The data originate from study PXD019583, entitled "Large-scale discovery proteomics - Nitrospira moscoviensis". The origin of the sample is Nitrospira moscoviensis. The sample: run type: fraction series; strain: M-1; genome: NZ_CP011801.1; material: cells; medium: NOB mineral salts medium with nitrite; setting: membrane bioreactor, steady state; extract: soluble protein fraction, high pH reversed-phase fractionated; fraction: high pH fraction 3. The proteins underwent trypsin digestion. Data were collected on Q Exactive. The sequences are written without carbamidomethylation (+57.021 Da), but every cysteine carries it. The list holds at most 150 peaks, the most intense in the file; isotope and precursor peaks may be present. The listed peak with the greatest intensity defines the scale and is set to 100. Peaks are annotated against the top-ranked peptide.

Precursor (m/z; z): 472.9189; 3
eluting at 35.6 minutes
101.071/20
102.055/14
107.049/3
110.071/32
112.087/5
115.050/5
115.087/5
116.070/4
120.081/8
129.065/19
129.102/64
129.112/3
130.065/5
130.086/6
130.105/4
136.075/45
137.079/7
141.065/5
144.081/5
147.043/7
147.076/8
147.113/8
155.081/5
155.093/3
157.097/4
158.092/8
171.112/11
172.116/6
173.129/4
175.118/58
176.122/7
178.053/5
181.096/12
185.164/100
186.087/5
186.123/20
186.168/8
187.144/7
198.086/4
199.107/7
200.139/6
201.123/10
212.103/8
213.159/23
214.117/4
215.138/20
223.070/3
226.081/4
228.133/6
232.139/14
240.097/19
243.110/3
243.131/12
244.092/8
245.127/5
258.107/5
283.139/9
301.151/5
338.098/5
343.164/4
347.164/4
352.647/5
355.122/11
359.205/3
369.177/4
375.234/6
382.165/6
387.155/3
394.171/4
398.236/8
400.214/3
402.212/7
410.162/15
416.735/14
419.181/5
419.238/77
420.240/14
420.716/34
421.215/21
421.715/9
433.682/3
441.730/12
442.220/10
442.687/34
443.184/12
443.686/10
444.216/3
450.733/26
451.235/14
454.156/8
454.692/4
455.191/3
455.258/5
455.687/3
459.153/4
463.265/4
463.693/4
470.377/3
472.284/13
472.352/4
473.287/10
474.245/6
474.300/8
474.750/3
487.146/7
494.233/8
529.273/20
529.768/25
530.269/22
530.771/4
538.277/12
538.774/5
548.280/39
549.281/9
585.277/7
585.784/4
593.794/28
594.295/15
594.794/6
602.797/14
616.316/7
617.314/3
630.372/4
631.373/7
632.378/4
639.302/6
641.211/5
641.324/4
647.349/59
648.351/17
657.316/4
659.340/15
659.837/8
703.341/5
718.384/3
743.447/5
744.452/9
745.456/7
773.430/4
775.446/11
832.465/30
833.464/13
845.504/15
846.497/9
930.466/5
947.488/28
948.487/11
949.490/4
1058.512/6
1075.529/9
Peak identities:
| m/z | ion |
|---|---|
| 101.071 | imm(Q) |
| 102.055 | imm(E) |
| 112.087 | imm(R-NH3) |
| 120.081 | imm(F) |
| 129.112 | imm(R) |
| 158.092 | y1-NH3 |
| 175.118 | y1 |
| 176.122 | y1 iso1 |
| 185.164 | a2 |
| 186.123 | int GK |
| 186.168 | a2 iso1 |
| 213.159 | b2 |
| 215.138 | int LE-CO |
| 240.097 | int EQ-H2O |
| 243.131 | int LE |
| 244.092 | int QD |
| 245.127 | int PF |
| 258.107 | int EQ |
| 301.151 | int DGK |
| 400.214 | int DGKV |
| 402.212 | y3-NH3 |
| 416.735 | y7²⁺ |
| 419.238 | y3 |
| 420.240 | y3 iso1 |
| 529.273 | y9-H2O²⁺ |
| 529.768 | y9-NH3²⁺ |
| 530.269 | y4-H2O |
| 538.277 | y9²⁺ |
| 538.774 | y9²⁺ iso1 |
| 548.280 | y4 |
| 549.281 | y4 iso1 |
| 593.794 | y10-H2O²⁺ |
| 594.295 | y10-H2O²⁺ iso1 |
| 594.794 | y10-H2O²⁺ iso2 |
| 602.797 | y10²⁺ |
| 647.349 | y5 |
| 648.351 | y5 iso1 |
| 659.340 | y11²⁺ |
| 659.837 | y11²⁺ iso1 |
| 775.446 | y6 |
| 832.465 | y7 |
| 833.464 | y7 iso1 |
| 930.466 | y8-NH3 |
| 947.488 | y8 |
| 948.487 | y8 iso1 |
| 949.490 | y8 iso2 |
| 1058.512 | y9-NH3 |
Leading candidate: VLEQDGKVEPFR (99%)
Modifications: none
Monoisotopic mass: 1415.7409 Da
Intensity explained: 50%
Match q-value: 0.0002
Source protein: Putative Uroporphyrinogen III synthase HemD (NITMOv2_4528, A0A0K2GJX4)
Location: 214-225